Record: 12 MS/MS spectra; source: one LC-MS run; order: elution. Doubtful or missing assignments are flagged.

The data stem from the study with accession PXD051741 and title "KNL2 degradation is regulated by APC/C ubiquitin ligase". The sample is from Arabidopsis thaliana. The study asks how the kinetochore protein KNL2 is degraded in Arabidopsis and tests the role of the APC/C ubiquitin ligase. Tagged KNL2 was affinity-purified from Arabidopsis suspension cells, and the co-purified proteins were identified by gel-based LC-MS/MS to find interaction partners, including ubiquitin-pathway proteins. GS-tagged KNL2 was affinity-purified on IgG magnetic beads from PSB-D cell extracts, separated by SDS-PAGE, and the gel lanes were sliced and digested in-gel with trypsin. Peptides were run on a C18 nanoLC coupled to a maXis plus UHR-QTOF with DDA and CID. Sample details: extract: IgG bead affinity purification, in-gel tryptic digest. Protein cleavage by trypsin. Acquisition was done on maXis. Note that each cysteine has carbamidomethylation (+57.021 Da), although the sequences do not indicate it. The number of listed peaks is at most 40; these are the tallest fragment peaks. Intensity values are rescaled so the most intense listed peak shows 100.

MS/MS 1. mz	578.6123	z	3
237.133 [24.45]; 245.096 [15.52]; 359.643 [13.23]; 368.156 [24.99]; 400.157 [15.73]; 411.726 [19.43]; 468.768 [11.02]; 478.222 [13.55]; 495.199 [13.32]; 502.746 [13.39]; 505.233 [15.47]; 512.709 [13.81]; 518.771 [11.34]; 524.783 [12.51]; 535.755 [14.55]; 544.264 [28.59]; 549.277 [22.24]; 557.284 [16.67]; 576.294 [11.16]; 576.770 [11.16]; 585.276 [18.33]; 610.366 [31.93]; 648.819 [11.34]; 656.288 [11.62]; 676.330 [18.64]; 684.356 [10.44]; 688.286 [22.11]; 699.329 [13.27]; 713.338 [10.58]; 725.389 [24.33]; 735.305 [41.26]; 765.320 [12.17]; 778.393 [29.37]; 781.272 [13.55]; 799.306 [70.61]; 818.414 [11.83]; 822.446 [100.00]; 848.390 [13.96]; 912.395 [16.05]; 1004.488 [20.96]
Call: HVEM(ox)GNDLPDHGGIVK
Assignment confidence: 90%
Also possible: none found
Chemical formula: C73H116N22O25S | Share of listed intensity explained: 54%
Interpreted peaks:
- b2, 237.133
- b7^2, 400.157
- y8^2, 411.726
- b4-18, 495.199
- b9^2, 505.233
- precursor-64^3, 557.284
- y6, 610.366
- y13-17^2, 676.330
- b13^2, 688.286
- y7, 725.389
- b7-64, 735.305
- b7, 799.306
- y8, 822.446
- b8-64, 848.390
- b8, 912.395

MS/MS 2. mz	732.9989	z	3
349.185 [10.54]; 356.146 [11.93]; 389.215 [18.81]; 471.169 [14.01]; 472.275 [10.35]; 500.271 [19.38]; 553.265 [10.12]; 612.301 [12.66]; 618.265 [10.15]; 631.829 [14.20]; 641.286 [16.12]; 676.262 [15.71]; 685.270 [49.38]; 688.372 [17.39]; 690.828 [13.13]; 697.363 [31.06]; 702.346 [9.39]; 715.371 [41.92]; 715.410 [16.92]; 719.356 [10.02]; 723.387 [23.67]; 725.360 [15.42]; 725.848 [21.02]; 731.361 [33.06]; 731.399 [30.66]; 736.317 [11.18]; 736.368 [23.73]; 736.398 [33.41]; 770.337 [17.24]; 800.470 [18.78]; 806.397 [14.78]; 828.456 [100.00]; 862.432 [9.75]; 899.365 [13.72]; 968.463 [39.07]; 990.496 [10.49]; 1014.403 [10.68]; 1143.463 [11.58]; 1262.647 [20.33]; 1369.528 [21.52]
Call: LRPSSSSIPEEDEEYTDSR
Assignment confidence: 90%
Also possible: none found
Chemical formula: C90H141N25O39 | Share of listed intensity explained: 44%
Interpreted peaks:
- b7-18^2, 349.185
- internal PEE, 356.146
- internal PEED, 471.169
- y5, 641.286
- y11-18^2, 676.262
- y11^2, 685.270
- b7-18, 697.363
- b7, 715.371
- y6, 770.337
- b8, 828.456
- y7, 899.365
- y8, 1014.403
- y9, 1143.463
- y11, 1369.528

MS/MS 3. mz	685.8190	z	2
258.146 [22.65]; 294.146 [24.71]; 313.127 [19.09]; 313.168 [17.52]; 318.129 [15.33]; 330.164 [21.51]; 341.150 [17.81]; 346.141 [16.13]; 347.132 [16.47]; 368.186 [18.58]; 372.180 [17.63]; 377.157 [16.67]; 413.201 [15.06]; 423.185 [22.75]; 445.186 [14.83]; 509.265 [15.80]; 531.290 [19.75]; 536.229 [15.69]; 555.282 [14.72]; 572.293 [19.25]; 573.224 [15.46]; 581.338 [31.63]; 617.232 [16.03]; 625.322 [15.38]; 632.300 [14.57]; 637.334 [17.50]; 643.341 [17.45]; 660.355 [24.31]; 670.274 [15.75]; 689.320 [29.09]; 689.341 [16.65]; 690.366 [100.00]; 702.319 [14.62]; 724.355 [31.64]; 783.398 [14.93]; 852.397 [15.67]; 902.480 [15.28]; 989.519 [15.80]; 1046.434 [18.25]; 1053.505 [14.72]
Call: SETSELSTLEM(ox)K
Assignment confidence: 90%
Also possible: none found
Chemical formula: C55H95N13O25S | Share of listed intensity explained: 20%
Interpreted peaks:
- y2, 294.146
- b3, 318.129
- y3, 423.185
- y5, 637.334
- y6-64, 660.355
- y6, 724.355
- y8-64, 902.480
- y9, 1053.505

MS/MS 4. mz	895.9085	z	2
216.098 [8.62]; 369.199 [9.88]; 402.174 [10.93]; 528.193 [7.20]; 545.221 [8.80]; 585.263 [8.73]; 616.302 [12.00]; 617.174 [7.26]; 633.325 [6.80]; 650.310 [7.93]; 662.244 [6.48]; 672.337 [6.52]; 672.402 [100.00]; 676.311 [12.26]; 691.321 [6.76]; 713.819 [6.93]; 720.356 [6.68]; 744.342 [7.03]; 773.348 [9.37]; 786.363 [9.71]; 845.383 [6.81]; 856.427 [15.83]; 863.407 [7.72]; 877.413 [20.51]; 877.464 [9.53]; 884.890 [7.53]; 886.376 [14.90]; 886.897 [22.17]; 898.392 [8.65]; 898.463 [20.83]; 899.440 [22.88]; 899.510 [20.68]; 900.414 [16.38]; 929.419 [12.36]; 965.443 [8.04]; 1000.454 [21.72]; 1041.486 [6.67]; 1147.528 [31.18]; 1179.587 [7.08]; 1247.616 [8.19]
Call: ENTEAVFAACEVTHGR
Assignment confidence: 90%
Also possible: none found
Chemical formula: C74H115N23O27S | Share of listed intensity explained: 27%
Interpreted peaks:
- a2, 216.098
- y3, 369.199
- b5-17, 528.193
- b5, 545.221
- y12-18^2, 650.310
- b7-18, 773.348
- b8-17, 845.383
- precursor-18^2, 886.897
- y8, 929.419
- y9, 1000.454
- y10, 1147.528

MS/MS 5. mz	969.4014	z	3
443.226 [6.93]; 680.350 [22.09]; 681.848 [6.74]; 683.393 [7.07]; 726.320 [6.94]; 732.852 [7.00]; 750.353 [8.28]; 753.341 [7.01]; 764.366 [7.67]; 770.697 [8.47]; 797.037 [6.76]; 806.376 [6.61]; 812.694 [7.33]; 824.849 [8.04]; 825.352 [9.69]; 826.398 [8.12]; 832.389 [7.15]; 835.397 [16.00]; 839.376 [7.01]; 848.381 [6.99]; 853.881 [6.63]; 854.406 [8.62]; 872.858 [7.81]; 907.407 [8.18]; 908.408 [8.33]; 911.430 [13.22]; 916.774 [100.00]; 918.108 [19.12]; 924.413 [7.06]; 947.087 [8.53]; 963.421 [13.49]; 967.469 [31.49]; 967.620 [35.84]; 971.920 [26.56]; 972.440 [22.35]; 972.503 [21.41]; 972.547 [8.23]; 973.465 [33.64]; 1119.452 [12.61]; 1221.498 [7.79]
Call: SETFGFGSYGEDSRDEAGEASSDYSGAK
Assignment confidence: 60%
Also possible: none found
Interpreted peaks:
- b7, 726.320
- y17^2, 872.858
- y22^2, 1119.452
- y24^2, 1221.498

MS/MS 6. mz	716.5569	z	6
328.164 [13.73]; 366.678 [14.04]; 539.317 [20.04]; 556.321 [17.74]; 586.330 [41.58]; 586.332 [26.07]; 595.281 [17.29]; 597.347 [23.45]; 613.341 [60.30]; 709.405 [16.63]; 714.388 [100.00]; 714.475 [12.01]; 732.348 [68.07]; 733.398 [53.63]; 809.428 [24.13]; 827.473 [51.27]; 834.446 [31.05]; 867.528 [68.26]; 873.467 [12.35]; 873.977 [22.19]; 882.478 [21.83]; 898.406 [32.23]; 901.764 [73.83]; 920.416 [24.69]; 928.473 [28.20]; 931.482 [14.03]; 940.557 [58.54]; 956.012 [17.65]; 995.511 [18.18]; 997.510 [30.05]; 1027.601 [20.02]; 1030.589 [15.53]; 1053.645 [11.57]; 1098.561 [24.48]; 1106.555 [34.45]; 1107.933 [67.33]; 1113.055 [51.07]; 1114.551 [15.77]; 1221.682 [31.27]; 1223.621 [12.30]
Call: AQPLVVLRPHDGHPVSSATFVTSPERPDHIILITGGPLNR
Assignment confidence: 60%
Also possible: none found
Interpreted peaks:
- y5, 556.321
- internal PERPD, 595.281
- y6, 613.341
- y7, 714.388
- y8, 827.473
- y9, 940.557
- y10, 1053.645
Likely also present: SPFTYTFPVASGR, 2+, precursor 715.36. Ions: y6 586.330, y7 733.398, y8 834.446, y9 997.510, y10 1098.561

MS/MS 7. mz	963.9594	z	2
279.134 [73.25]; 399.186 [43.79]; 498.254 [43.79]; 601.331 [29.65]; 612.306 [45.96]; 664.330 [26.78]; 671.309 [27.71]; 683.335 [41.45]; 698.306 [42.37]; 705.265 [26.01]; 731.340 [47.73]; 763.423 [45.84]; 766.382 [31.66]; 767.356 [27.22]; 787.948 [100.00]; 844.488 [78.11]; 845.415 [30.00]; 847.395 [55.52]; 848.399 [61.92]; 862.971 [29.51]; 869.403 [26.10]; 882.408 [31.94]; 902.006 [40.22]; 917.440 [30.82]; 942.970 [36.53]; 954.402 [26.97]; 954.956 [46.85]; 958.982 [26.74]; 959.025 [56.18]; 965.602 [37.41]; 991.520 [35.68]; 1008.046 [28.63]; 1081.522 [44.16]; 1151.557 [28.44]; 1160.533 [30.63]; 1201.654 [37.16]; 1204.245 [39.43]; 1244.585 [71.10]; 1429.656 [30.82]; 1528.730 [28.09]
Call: TPAEVNAYLSDPVEYMK
Assignment confidence: 90%
Also possible: none found
Chemical formula: C86H131N19O29S | Share of listed intensity explained: 26%
Interpreted peaks:
- b4, 399.186
- b5, 498.254
- b6, 612.306
- b7, 683.335
- y6, 766.382
- precursor-18^2, 954.956
- y9, 1081.522
- y10, 1244.585
- y12, 1429.656
- y13, 1528.730

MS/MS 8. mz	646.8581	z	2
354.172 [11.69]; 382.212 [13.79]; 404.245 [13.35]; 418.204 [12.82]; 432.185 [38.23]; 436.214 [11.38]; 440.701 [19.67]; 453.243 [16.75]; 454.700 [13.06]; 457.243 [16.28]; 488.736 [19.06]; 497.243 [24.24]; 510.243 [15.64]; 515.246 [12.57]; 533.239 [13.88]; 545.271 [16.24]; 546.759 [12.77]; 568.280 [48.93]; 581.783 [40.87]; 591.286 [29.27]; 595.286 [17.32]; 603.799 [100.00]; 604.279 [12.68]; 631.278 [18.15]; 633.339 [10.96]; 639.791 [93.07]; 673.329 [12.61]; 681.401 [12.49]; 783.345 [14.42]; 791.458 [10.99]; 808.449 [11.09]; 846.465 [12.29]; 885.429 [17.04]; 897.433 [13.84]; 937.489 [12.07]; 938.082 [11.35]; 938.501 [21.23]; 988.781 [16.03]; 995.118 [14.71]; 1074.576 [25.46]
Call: ELLEQYLSGIK
Assignment confidence: 90%
Also possible: none found
Chemical formula: C59H97N13O19 | Share of listed intensity explained: 4%
Interpreted peaks:
- y4, 404.245
- y7, 808.449
- y8, 937.489

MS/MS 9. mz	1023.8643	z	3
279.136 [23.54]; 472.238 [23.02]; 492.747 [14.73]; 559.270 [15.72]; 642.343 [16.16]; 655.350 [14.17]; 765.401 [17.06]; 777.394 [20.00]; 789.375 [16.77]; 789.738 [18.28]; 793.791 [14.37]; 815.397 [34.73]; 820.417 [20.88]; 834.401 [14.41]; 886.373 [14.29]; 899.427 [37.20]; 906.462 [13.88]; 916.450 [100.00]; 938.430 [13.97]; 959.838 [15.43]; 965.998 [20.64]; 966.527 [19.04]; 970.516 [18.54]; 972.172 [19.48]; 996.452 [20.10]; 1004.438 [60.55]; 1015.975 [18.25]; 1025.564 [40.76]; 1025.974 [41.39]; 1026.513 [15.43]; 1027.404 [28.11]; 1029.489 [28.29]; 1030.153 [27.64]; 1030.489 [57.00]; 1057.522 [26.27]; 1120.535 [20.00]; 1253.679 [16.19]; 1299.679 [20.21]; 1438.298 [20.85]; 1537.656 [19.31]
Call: AAEVTGLAVEQAIGKPVSDLVEDDSVETVK
Assignment confidence: 60%
Also possible: none found
Interpreted peaks:
- b5, 472.238
- b7, 642.343
- y7, 777.394
- b20-18^2, 966.527
- y9-17, 1004.438
- y10, 1120.535
- b13, 1253.679
- y25^2, 1299.679

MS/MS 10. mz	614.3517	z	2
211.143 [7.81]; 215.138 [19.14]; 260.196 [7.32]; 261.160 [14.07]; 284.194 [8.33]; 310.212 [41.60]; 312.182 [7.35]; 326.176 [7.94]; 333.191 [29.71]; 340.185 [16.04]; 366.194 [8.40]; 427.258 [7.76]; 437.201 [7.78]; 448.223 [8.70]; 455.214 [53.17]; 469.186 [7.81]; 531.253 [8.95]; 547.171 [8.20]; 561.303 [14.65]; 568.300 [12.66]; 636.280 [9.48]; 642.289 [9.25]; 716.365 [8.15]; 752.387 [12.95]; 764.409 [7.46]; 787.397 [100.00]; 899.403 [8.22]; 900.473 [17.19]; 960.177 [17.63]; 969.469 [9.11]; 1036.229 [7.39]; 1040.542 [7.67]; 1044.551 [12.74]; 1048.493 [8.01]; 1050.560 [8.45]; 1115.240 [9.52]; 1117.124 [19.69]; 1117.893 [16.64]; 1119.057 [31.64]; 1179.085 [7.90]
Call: LTIIPELDWK
Assignment confidence: 99%
Also possible: none found
Chemical formula: C59H94N12O16 | Share of listed intensity explained: 48%
Interpreted peaks:
- b2, 215.138
- b3-18, 310.212
- y2, 333.191
- internal IPE, 340.185
- y3, 448.223
- internal PELD, 455.214
- y4, 561.303
- y6, 787.397
- y7, 900.473

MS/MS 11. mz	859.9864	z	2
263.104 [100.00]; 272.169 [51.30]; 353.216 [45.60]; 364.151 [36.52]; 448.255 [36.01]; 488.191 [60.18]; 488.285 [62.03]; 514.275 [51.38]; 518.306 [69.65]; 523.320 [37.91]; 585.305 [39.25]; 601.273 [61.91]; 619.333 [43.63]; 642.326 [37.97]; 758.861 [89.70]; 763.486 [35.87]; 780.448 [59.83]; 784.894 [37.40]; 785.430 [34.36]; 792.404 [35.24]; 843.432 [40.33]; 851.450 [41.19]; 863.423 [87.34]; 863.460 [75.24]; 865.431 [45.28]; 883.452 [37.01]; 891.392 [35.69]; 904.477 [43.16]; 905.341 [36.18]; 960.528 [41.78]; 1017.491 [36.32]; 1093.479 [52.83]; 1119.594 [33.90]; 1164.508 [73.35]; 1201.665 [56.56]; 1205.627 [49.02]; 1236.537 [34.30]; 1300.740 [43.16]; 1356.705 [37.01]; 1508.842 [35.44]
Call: IPAHVLQVIEEELTK
Assignment confidence: 90%
Also possible: none found
Chemical formula: C78H131N19O24 | Share of listed intensity explained: 15%
Interpreted peaks:
- b5, 518.306
- y5, 619.333
- y8, 960.528
- y10, 1201.665
- y11, 1300.740
- y13, 1508.842

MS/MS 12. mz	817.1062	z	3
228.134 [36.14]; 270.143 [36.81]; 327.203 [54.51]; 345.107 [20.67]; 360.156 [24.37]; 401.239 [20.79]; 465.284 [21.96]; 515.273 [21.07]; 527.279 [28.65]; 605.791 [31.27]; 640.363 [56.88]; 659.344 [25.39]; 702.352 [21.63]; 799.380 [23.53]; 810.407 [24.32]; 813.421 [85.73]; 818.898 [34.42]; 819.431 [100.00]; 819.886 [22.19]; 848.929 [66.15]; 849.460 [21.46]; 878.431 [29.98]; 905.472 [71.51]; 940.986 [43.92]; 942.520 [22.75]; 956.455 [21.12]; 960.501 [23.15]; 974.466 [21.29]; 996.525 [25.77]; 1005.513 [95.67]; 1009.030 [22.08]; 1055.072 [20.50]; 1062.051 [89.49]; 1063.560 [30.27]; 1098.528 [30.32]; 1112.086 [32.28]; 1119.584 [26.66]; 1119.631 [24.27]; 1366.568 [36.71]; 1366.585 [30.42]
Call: INVLEALASGTGVEHEIATQQLR
Assignment confidence: 90%
Also possible: none found
Chemical formula: C105H177N31O36 | Share of listed intensity explained: 41%
Interpreted peaks:
- b2, 228.134
- b3, 327.203
- b6, 640.363
- y15^2, 813.421
- y16^2, 848.929
- y17^2, 905.472
- y18^2, 940.986
- y19^2, 1005.513
- y20^2, 1062.051